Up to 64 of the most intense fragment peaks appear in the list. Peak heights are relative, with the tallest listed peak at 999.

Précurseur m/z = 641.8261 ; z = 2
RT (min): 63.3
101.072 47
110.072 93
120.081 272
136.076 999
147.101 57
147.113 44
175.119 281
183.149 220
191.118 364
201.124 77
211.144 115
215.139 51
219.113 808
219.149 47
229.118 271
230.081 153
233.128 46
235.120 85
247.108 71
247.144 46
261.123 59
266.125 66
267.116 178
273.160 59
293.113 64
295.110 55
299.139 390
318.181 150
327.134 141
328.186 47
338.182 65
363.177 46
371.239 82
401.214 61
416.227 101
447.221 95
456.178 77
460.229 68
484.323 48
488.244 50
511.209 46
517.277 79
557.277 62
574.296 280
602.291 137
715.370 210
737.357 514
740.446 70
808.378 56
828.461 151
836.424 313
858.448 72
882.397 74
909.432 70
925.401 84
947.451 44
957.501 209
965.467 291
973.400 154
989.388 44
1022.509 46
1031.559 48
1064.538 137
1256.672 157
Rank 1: AFVEVYGTGPSR
Assignment confidence: secure
Lower-ranked matches: n/a
PTMs: none; Molecular formula: C58H87N15O18; Theoretical neutral mass: 1281.6354 Da; Share of listed intensity explained: 56%; Backbone bonds with an ion: 8 of 11; Protein: Dynein regulatory complex protein 1 (DRC1, P0DL09); Position in protein: 581-592; Precursor neutral mass: 1281.638 Da; Stretches of unproven order: A1-F2, G9-S11
Peak annotations:
101.072 47 = ?
110.072 93 = ?
120.081 272 = F immonium
136.076 999 = Y immonium
147.101 57 = ?
147.113 44 = ?
175.119 281 = y1
183.149 220 = ?
191.118 364 = a2
201.124 77 = VE-CO internal
211.144 115 = ?
215.139 51 = ?
219.113 808 = b2
219.149 47 = FV-CO internal
229.118 271 = VE internal
230.081 153 = ?
233.128 46 = ?
235.120 85 = ?
247.108 71 = ?
247.144 46 = FV internal
261.123 59 = ?
266.125 66 = ?
267.116 178 = ?
273.160 59 = ?
293.113 64 = ?
295.110 55 = ?
299.139 390 = ?
318.181 150 = b3
327.134 141 = ?
328.186 47 = VEV internal
338.182 65 = ?
363.177 46 = ?
371.239 82 = ?
401.214 61 = ?
416.227 101 = y4
447.221 95 = b4
456.178 77 = ?
460.229 68 = ?
484.323 48 = ?
488.244 50 = ?
511.209 46 = ?
517.277 79 = y5
557.277 62 = ?
574.296 280 = y6
602.291 137 = ?
715.370 210 = ?
737.357 514 = y7
740.446 70 = ?
808.378 56 = ?
828.461 151 = ?
836.424 313 = y8
858.448 72 = ?
882.397 74 = ?
909.432 70 = ?
925.401 84 = ?
947.451 44 = y9-H2O
957.501 209 = ?
965.467 291 = y9
973.400 154 = ?
989.388 44 = ?
1022.509 46 = ?
1031.559 48 = ?
1064.538 137 = y10
1256.672 157 = ?
Probable co-eluting peptide: LPPPHQPQYQQQLPVR (3+, m/z 642.69): b2 211.14, y3 371.24, y4 484.32, y6 740.45, y8 1031.56, y10 1256.67

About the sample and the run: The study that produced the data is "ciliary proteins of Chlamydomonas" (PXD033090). The sample was prepared from Chlamydomonas reinhardtii. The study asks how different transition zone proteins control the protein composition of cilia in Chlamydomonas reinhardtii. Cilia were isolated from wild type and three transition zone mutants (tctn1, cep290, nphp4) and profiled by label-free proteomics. Cilia isolated by pH shock deciliation and sucrose gradient; RIPA lysis, acetone precipitation, reduction/alkylation, trypsin digestion in SDC; nano-LC C18 (EASY-nLC1200) on Q Exactive HF-X, DDA top 20 HCD; label-free quantification. Conditions of this sample: strain: 21gr (CC-1690, mt+); genotype: wild type; material: cilia. The digest was prepared with trypsin. How were the ions fragmented? By HCD.